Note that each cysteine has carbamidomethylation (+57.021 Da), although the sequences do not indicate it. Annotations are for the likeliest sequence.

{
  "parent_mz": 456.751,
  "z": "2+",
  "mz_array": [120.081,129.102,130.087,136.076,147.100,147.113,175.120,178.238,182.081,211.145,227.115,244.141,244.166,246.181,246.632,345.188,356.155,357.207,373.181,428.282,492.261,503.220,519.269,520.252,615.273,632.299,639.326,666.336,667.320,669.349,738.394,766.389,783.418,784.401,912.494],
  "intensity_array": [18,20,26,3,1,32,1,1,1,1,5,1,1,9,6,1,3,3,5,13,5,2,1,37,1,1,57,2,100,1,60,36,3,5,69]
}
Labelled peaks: 147.113 = y1 +K | 246.181 = y2 +V | 244.141 = b2 +SR | 373.181 = b3 +E | 520.252 = b4 +F | 667.320 = b5 +F | 766.389 = b6 +V | 129.102 = y1-H2O | 130.087 = y1-NH3 | 227.115 = b2-NH3 | 356.155 = b3-NH3 | 503.220 = b4-NH3 | 345.188 = a3 | 639.326 = a5 | 738.394 = a6 | 912.494 = precursor | 120.081 = F immonium
Best hit: SREFFVK - 95%
Modifications: none
Chemical formula: C43H65N11O11
Calculated mass: 911.4865 Da
Share of listed intensity explained: 90%
Bonds covered: 5 of 6

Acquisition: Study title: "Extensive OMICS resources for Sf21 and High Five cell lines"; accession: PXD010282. Organisms in this study: Spodoptera frugiperda and Trichoplusia ni. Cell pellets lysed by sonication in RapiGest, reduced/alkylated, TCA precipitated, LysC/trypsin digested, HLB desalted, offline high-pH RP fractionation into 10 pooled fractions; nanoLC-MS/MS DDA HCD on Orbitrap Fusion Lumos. enzyme=trypsin. Peaks come from MaxQuant's processed lists, in which most multiply charged fragments are given as 1+.